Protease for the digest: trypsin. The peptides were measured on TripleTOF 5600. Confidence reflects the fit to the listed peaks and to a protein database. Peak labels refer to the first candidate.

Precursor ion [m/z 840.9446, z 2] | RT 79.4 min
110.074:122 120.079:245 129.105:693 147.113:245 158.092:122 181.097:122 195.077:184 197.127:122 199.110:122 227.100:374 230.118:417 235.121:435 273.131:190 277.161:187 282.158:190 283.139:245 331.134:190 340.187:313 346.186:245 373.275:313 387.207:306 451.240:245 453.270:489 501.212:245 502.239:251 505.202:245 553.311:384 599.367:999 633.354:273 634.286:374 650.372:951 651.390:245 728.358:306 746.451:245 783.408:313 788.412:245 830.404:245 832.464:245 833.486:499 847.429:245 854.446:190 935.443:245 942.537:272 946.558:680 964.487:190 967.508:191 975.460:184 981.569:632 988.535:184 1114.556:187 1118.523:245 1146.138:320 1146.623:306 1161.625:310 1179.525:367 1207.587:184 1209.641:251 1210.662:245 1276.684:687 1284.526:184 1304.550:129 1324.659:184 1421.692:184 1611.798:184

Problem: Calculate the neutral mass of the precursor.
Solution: 1679.875 Da, from (m/z − 1.00728) × 2.

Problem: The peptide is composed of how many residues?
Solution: 14 amino acid residues.

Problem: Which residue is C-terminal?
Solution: Lysine (K).

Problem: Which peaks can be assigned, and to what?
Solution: 147.113 y1 +K; 373.275 y3 +LI; 599.367 y5 +PE; 746.451 y6 +F; 833.486 y7 +S; 946.558 y8 +I; 1276.684 y11 +DNT; 634.286 b5; 935.443 b8 +TIS; 1421.692 b12; 387.207 b3-H2O; 502.239 b4-H2O; 830.404 b7-H2O; 340.187 int PEL; 453.270 int PELI; 120.079 imm F

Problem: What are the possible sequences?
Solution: {"(ac)-SFKDNTISFPELIK": "99%"}

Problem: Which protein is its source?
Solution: Thymidine phosphorylase (A0A8C1LGF4), residues 7 to 20 (other genes whose proteins hold it: 5).

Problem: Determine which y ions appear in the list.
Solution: y1, y3, y5, y6, y7, y8 and y11.